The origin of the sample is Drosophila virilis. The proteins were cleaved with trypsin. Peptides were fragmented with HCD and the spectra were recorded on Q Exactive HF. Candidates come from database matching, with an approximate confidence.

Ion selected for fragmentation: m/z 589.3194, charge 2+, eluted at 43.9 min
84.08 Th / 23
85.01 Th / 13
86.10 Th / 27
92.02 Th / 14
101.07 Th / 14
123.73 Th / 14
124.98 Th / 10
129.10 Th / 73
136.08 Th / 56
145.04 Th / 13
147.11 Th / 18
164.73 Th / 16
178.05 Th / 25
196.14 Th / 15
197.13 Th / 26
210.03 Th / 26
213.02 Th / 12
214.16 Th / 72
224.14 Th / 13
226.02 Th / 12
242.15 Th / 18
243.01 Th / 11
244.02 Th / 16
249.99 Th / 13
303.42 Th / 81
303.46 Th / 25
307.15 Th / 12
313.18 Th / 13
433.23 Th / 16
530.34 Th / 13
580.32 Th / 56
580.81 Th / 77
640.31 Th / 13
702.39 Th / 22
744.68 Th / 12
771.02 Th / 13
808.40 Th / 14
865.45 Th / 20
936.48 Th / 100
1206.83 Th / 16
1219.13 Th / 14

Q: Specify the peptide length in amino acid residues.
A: Peptide length = 10 residues.

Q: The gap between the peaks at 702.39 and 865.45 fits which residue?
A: Gap 163.06: tyrosine (Y), residue mass 163.06.

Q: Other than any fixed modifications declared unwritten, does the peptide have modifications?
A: No.

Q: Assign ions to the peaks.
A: 147.11 [y1], 530.34 [y4], 702.39 [y6], 865.45 [y7], 433.23 [y7^2], 936.48 [y8], 242.15 [b2], 313.18 [b3], 129.10 [y1-H2O], 224.14 [b2-H2O], 101.07 [a1], 214.16 [a2], 580.32 [p-H2O^2], 580.81 [p-NH3^2], 84.08 [K-NH3 immonium], 86.10 [L/I immonium], 136.08 [Y immonium]

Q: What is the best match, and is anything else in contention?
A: QLAYGDRNLK (prob. 98%)